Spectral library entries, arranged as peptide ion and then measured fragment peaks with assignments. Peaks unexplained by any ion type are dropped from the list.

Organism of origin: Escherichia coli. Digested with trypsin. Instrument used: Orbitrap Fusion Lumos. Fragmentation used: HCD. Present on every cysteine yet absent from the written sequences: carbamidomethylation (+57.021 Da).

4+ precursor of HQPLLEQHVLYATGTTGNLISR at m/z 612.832
175.120 4 y1
249.099 7 b2-NH3
262.152 12 y2
266.126 22 b2
375.236 35 y3
380.721 7 y7 2+
431.245 3 y8 2+
450.750 5 y9-H2O 2+
488.321 13 y4
492.258 9 b8 2+
541.792 12 b9 2+
563.631 3 b15 3+
598.335 17 b10 2+
602.364 19 y5
608.329 57 parent-H2O 4+
608.580 100 parent-NH3 4+
642.359 4 y6-NH3
659.385 47 y6
679.866 16 b11 2+
692.031 8 b19 3+
692.365 14 b19 3+ M+1
715.385 21 b12 2+
718.390 4 b6
743.406 4 y7-NH3
756.904 7 b13-H2O 2+
760.433 24 y7
765.909 9 b13 2+
766.411 9 b13 2+ M+1
785.415 8 b14-H2O 2+
794.420 9 b14 2+
794.921 10 b14 2+ M+1
835.938 9 b15-H2O 2+
836.440 12 b15-H2O 2+ M+1
844.943 9 b15 2+
861.480 4 y8
918.502 6 y9
981.000 6 b18 2+
981.500 8 b18 2+ M+1
Estimated confidence: 99%